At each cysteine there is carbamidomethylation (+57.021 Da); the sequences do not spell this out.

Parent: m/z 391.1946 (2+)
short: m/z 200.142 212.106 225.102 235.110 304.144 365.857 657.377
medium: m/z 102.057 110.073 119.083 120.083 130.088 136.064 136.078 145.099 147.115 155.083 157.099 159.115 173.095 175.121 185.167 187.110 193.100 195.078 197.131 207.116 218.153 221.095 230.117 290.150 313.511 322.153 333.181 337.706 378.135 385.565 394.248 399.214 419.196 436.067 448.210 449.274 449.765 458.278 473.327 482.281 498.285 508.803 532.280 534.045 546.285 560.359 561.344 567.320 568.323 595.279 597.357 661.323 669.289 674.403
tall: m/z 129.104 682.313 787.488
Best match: VSFDDAK (99%)
Modifications: none; Chemical formula: C34H52N8O13; Precursor mass error: +11.8 ppm; Explained intensity: 35%; Bond coverage: 6 of 6; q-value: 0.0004; Protein: Large ribosomal subunit protein uL1 (rplA, A0AAW9JXZ9); Taxon: Carnobacterium maltaromaticum; Precursor neutral mass: 780.375 Da; Stretches of unproven order: none
Peaks accounted for:
120.083 imm(F)
129.104 y1-H2O
130.088 y1-NH3
147.115 y1
159.115 a2
187.110 b2
200.142 y2-H2O
218.153 y2
333.181 y3
378.135 int(FDD)
448.210 y4
595.279 y5
682.313 y6

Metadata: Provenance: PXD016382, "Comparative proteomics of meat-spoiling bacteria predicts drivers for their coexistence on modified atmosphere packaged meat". The sample: material: bacterial cells; medium: meat simulation medium; time: exponential growth phase. The digestion used trypsin. Instrument used: Q Exactive HF-X. Fragmentation used: HCD.